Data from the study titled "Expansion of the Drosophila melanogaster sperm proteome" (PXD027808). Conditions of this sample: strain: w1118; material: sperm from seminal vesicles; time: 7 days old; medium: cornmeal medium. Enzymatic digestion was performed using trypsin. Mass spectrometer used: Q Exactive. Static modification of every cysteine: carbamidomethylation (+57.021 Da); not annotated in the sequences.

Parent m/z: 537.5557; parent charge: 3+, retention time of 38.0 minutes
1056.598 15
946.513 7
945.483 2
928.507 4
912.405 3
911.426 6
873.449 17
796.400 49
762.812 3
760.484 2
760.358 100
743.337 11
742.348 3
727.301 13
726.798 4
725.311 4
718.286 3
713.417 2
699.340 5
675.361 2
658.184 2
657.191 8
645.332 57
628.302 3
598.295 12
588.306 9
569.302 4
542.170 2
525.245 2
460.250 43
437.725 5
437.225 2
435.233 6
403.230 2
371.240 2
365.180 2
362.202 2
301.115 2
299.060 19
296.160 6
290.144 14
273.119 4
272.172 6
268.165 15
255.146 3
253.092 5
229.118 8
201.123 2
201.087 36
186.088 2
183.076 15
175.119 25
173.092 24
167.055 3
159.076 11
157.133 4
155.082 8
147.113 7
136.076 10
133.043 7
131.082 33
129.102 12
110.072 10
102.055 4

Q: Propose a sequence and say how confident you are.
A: SACDEHDPTYYPR
Match confidence: 99%
Alternative assignments: none close

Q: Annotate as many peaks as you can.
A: 175.12 y1, 272.17 y2, 435.23 y3, 598.30 y4, 699.34 y5, 796.40 y6, 911.43 y7, 726.80 y11++, 159.08 b2, 255.15 y2-NH3, 718.29 y11-NH3++, 131.08 a2, 542.17 internal CDEH, 102.06 Imm-E, 110.07 Imm-H, 133.04 Imm-C(cam), 136.08 Imm-Y

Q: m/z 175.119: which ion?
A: That peak, m/z 175.119, is y1: the last residue (R), charge 1+.

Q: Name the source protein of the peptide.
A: Oxygen-dependent coproporphyrinogen-III oxidase (Coprox, Q9V3D2), residues 239 to 251.

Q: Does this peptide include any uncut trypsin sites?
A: No.